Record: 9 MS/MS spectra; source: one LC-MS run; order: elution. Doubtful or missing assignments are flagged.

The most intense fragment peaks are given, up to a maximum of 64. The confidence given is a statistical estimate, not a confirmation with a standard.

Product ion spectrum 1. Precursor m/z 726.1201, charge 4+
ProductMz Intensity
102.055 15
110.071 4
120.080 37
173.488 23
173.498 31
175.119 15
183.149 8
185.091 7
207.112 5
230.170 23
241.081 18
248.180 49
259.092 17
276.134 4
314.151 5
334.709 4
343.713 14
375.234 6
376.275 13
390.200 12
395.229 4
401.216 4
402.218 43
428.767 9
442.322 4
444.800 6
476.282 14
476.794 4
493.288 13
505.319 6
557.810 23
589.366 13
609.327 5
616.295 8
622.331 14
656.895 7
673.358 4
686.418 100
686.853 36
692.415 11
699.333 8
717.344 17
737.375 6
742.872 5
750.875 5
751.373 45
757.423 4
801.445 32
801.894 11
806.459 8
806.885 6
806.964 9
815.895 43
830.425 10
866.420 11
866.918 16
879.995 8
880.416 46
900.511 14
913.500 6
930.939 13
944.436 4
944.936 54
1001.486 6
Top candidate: (+229.16)-GDPK(+229.16)EEEEEEEELVDPLTTVR
Est. probability: 99%
Next best: none
Chemical formula: C118[13C]8H203N27[15N]2O48; Cleavages seen: 17 of 20; Species: Sus scrofa; Precursor neutral mass: 2900.451 Da
Labelled peaks: y1 at 175.12; y3 at 375.23; y4 at 476.28; y5 at 589.37; y6 at 686.42; y6(2+) at 343.71; y7 at 801.45; y8 at 900.51; b2 at 402.22; b4(2+) at 428.77; b5(2+) at 493.29; b6(2+) at 557.81; b7(2+) at 622.33; b8(2+) at 686.85; b9(2+) at 751.37; b10(2+) at 815.90; b11(2+) at 880.42; b12(2+) at 944.94; b13(2+) at 1001.49; y6-H2O(2+) at 334.71; b10-H2O(2+) at 806.89; internal EE-H2O at 241.08; internal EE at 259.09; immonium E at 102.06; whole tag at 230.17

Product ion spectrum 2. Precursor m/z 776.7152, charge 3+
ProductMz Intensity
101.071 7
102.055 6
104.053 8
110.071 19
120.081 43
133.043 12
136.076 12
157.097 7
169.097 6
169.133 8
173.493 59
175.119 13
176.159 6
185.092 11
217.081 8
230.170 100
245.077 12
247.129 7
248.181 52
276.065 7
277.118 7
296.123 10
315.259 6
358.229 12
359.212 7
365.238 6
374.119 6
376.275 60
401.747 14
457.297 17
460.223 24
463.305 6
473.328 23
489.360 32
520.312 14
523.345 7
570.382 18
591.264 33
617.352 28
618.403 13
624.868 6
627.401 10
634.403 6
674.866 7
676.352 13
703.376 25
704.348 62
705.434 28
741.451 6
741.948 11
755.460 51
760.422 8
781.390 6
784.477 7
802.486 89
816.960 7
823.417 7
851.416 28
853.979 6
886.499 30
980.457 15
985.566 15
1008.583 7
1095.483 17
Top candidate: (+229.16)-DDMIFEDC(+57.02)GNVPSELK(+229.16) with an M+1 precursor
Est. probability: 99%
Next best: none
Chemical formula: C94[13C]8H161N21[15N]2O34S2; Cleavages seen: 11 of 15; Precursor neutral mass: 2327.124 Da (M+1 peak)
Labelled peaks: y1 at 376.28; y2 at 489.36; y3 at 618.40; y4 at 705.43; y5 at 802.49; y5(2+) at 401.75; b2 at 460.22; b3 at 591.26; b4 at 704.35; b5 at 851.42; b6 at 980.46; b7 at 1095.48; y5-H2O at 784.48; a4 at 676.35; a5 at 823.42; immonium E at 102.06; immonium M at 104.05; immonium F at 120.08; immonium C(cam) at 133.04; whole tag at 230.17

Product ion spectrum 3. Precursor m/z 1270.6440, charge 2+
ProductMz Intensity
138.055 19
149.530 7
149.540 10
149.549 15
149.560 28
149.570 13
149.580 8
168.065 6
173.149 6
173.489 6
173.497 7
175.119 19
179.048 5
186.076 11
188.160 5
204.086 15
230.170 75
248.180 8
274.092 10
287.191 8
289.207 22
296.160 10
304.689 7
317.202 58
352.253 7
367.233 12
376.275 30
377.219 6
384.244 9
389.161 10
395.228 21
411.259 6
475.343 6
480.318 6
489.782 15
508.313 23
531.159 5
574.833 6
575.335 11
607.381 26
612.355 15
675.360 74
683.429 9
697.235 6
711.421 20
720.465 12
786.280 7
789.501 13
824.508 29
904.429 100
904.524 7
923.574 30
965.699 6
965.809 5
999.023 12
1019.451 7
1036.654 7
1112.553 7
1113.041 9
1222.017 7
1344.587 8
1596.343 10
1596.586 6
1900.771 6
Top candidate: (+229.16)-SPPTVLVIC(+57.02)GPGNN(+0.98)GGDGLVC(+57.02)AR
Est. probability: 99%
Next best: none
Chemical formula: C104[13C]4H179N30[15N]O35S2; Cleavages seen: 11 of 22; Precursor neutral mass: 2539.273 Da
Labelled peaks: y1 at 175.12; y6 at 675.36; y9 at 904.43; y10 at 1019.45; y14 at 1344.59; y22(2+) at 1112.55; b1 at 317.20; b4 at 612.36; b5 at 711.42; b6 at 824.51; b7 at 923.57; b8 at 1036.65; y3-NH3 at 389.16; a1 at 289.21; a5 at 683.43; internal PPT at 296.16; internal PPTV at 395.23; internal PTVL at 411.26; internal PPTVL at 508.31; internal PPTVLV at 607.38; whole tag at 230.17

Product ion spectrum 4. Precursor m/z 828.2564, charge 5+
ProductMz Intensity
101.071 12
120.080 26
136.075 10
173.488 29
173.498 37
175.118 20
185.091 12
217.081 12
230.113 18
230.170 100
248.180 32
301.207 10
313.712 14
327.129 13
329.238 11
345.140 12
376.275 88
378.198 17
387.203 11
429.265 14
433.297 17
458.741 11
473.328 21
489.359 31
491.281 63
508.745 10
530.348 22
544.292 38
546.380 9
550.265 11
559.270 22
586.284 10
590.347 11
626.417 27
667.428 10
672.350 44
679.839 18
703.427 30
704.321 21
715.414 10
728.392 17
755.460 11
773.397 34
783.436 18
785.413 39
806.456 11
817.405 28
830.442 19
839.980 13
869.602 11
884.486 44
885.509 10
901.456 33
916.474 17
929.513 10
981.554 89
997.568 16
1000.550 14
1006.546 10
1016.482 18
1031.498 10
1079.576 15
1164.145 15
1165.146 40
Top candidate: (+229.16)-AQDQTQDTQLIAVDEK(+229.16)LDITTLTGVPEEHIK(+229.16)
Est. probability: 90%
Next best: none
Chemical formula: C172[13C]12H305N42[15N]3O61; Cleavages seen: 12 of 30; Precursor neutral mass: 4136.246 Da
Labelled peaks: y1 at 376.28; y2 at 489.36; y3 at 626.42; y3(2+) at 313.71; y4 at 755.46; y6 at 981.55; y6(2+) at 491.28; b1 at 301.21; b2 at 429.27; b3 at 544.29; b4 at 672.35; b5 at 773.40; b6 at 901.46; b7 at 1016.48; internal DQT-H2O at 327.13; internal DQT at 345.14; internal DEK(+229.16)L at 715.41; immonium Q at 101.07; whole tag at 230.17

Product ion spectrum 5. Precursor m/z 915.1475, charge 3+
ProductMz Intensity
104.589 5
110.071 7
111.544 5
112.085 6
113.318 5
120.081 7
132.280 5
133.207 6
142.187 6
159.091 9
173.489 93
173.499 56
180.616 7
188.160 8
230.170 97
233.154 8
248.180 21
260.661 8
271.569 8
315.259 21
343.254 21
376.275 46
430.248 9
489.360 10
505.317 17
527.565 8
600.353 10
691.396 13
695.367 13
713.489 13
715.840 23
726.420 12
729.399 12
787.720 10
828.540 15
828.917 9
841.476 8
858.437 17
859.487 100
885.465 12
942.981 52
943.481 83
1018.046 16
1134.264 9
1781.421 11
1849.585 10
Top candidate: (+229.16)-IQEEEWDRDLLLDPAWEK(+229.16)
Est. probability: 99%
Next best: none
Chemical formula: C119[13C]8H193N27[15N]2O38; Cleavages seen: 11 of 17; Species: Sus scrofa; Precursor neutral mass: 2742.421 Da
Labelled peaks: y1 at 376.28; y2 at 505.32; y3 at 691.40; y5 at 859.49; y5(2+) at 430.25; b1 at 343.25; b3 at 600.35; b4 at 729.40; b5 at 858.44; b9(2+) at 715.84; b11(2+) at 828.92; b12(2+) at 885.47; b13(2+) at 942.98; y5-H2O at 841.48; a1 at 315.26; immonium R-NH3 at 112.09; immonium W at 159.09; whole tag at 230.17; b13(2+) isotope at 943.48

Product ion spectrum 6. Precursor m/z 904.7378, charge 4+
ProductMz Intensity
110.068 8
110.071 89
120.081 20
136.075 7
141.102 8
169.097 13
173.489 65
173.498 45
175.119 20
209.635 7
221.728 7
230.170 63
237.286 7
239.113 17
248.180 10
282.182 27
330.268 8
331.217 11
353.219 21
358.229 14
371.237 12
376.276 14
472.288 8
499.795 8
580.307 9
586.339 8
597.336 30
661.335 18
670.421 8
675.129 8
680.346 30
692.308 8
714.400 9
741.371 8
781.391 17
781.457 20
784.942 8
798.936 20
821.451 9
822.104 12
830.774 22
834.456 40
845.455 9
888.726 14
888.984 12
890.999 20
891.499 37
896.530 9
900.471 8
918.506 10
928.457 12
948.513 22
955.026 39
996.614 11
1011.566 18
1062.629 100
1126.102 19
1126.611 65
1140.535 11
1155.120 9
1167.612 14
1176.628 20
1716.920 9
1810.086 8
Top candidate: (+229.16)-TSFDTFPDK(+229.16)VAIQLNDTHPALAIPELM(+15.99)R with an M+1 precursor
Est. probability: 90%
Next best: (+229.16)-TSFDTFPDK(+229.16)VAIQLNDTHPALAIP(+15.99)ELMR with an M+1 precursor (10%)
These differ only in where the modification sits.
Chemical formula: C157[13C]8H262N38[15N]2O48S; Cleavages seen: 15 of 27; Precursor neutral mass: 3614.922 Da (M+1 peak)
Labelled peaks for the leading candidate: y1 at 175.12; y5 at 661.34; y7 at 845.46; b1 at 331.22; b4 at 680.35; b5 at 781.39; b6 at 928.46; b8 at 1140.54; b10(2+) at 798.94; b11(2+) at 834.46; b12(2+) at 891.00; b13(2+) at 955.03; b14(2+) at 1011.57; b16(2+) at 1126.10; b17(2+) at 1176.63; y3-CH4SO at 371.24; y5-CH4SO at 597.34; y7-CH4SO at 781.46; y10-CH4SO at 1062.63; b17-H2O(2+) at 1167.61; a6 at 900.47; internal PAL at 282.18; internal PALA at 353.22; immonium H at 110.07; immonium F at 120.08; whole tag at 230.17; b12(2+) isotope at 891.50; b16(2+) isotope at 1126.61

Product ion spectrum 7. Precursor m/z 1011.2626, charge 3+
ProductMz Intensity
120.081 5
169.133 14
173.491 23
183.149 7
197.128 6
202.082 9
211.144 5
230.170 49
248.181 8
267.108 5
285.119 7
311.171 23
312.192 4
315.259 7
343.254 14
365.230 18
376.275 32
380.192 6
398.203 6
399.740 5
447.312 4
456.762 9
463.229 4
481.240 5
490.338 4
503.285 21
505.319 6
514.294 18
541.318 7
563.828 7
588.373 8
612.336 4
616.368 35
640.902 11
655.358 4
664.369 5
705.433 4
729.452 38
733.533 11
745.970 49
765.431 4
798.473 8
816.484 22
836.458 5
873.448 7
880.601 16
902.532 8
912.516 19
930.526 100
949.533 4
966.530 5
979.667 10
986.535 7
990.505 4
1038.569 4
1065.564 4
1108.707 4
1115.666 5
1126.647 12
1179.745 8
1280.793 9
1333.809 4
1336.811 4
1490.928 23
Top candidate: (+229.16)-LFFK(+229.16)NVAGHYISPFHDIPLK(+229.16) with an M+1 precursor
Est. probability: 25%
Next best: (+229.16)-IK(+229.16)AIC(+57.02)DK(+229.16)PTENIILNDEK(+229.16) with an M+1 precursor (10%)
The fragments do not clearly separate these candidates.
Precursor neutral mass: 3030.766 Da (M+1 peak)
Labelled peaks for the leading candidate: y1 at 376.28; y14(2+) at 912.52; b1 at 343.25; b5 at 1108.71; y7-NH3(2+) at 541.32; a1 at 315.26; immonium F at 120.08; whole tag at 230.17

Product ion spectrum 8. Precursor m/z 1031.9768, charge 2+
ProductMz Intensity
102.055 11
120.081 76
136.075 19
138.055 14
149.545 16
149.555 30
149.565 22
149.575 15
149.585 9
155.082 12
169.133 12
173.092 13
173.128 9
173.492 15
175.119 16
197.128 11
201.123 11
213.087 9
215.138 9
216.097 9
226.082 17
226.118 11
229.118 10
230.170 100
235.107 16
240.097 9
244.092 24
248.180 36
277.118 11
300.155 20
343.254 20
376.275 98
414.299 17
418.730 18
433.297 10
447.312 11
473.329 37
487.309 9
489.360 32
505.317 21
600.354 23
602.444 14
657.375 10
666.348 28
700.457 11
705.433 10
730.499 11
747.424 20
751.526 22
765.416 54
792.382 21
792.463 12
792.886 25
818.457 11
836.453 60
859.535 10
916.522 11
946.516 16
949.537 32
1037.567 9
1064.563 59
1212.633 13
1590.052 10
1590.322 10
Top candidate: (+229.16)-LC(+57.02)YVALDFENEM(+15.99)ATAA
Est. probability: 50%
Next best: none
Precursor neutral mass: 2061.939 Da
Labelled peaks: b1 at 343.25; b3 at 666.35; b4 at 765.42; b5 at 836.45; b6 at 949.54; b7 at 1064.56; internal ALD at 300.16; immonium E at 102.06; immonium F at 120.08; immonium Y at 136.08; whole tag at 230.17

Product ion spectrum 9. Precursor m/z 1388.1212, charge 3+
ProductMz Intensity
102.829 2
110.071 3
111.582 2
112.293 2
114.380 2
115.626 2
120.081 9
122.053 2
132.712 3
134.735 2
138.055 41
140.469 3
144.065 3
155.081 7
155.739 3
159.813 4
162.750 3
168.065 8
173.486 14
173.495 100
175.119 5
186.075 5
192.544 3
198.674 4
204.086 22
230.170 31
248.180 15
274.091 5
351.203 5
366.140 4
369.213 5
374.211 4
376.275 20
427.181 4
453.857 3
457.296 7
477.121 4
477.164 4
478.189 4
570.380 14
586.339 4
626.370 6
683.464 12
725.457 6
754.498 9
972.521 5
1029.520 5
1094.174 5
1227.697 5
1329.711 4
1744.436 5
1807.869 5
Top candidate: (+229.16)-NILIATGSEVTPFPGITIDEDTVVSSTGALSLK(+229.16)K(+229.16) with an M+1 precursor
Est. probability: 60%
Next best: none
Precursor neutral mass: 4161.342 Da (M+1 peak)
Labelled peaks: y1 at 376.28; y10(2+) at 725.46; b2 at 457.30; b3 at 570.38; b4 at 683.46; b5 at 754.50; immonium F at 120.08; whole tag at 230.17

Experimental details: Sample source (organism): Sus scrofa domesticus. Recorded for this sample: strain: Large White; material: myocardial tissue. The protein sample was treated with trypsin for digestion. Instrument: Orbitrap Fusion, HCD.